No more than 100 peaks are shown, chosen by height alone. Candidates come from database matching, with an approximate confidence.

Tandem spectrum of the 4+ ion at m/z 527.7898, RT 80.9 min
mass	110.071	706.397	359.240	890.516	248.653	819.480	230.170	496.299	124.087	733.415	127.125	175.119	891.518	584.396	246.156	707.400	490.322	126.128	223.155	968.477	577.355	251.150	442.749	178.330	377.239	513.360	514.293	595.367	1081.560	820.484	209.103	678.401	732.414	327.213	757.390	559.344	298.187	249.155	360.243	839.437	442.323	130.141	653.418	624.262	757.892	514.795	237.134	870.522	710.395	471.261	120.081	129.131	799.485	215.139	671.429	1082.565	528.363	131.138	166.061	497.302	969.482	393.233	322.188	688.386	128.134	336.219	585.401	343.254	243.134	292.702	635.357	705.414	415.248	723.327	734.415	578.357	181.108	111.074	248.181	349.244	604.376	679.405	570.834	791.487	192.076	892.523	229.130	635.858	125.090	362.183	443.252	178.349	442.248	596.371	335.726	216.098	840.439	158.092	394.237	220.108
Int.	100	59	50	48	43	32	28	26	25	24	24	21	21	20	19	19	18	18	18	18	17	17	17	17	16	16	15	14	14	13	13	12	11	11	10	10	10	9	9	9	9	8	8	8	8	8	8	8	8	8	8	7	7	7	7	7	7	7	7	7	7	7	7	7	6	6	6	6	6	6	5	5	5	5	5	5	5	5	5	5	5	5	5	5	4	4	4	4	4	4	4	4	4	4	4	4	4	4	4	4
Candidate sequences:
1. [TMT6plex]-FLSELAHLEEDVHLAR - very high
Modified residues: a TMT 6/10/11-plex tag on the N-terminus
Elemental formula: C92[13C]4H151N24[15N]O28
Calculated monoisotopic mass: 2107.1265 Da
Precursor mass error: +1.7 ppm
Backbone bonds with an ion: 15 of 15
Protein match: Myomesin-2 (MYOM2, P54296)
Measured neutral mass: 2107.130 Da
Annotated peaks:
- y1 +R, 175.119
- y2 +A, 246.156
- y3 +L, 359.240
- y4 +H, 496.299
- y4++, 248.653
- y5 +V, 595.367
- y5++, 298.187
- y6 +D, 710.395
- y7 +E, 839.437
- y8 +E, 968.477
- y9 +L, 1081.560
- b1 +[TMT6plex]-F, 377.239
- b2 +L, 490.322
- b3 +S, 577.355
- b4 +E, 706.397
- b5 +L, 819.480
- b6 +A, 890.516
- b7++ +H, 514.293
- b8++ +L, 570.834
- b9++ +E, 635.357
- b11++ +ED, 757.390
- y1-NH3, 158.092
- y2-NH3, 229.130
- b3-H2O, 559.344
- b4-H2O, 688.386
- a1, 349.244
- a4, 678.401
- a5, 791.487
- internal AH-CO, 181.108
- internal AH, 209.103
- internal EL-CO, 215.139
- internal HL-CO, 223.155
- internal VH, 237.134
- internal EL, 243.134
- internal HL, 251.150
- internal LAH, 322.188
- internal LSEL, 443.252
- H immonium, 110.071
- F immonium, 120.081
- cleaved tag, 230.170
- tag reporter, 126.128
- tag reporter, 127.125
- tag reporter, 128.134
- tag reporter, 129.131
- tag reporter, 130.141
- tag reporter, 131.138
- H immonium iso1, 111.074
- y4++ iso1, 249.155
- y3 iso1, 360.243
- y4 iso1, 497.302
- b7++ iso1, 514.795
- b3 iso1, 578.357
- y5 iso1, 596.371
- b9++ iso1, 635.858
- a4 iso1, 679.405
- b4 iso1, 707.400
- b11++ iso1, 757.892
- b5 iso1, 820.484
- y7 iso1, 840.439
- b6 iso1, 891.518
- b6 iso2, 892.523
- y8 iso1, 969.482
- y9 iso1, 1082.565

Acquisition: Organism of origin: Homo sapiens. Proteolysis was carried out with trypsin. Acquisition details: instrument TripleTOF 5600, fragmentation HCD.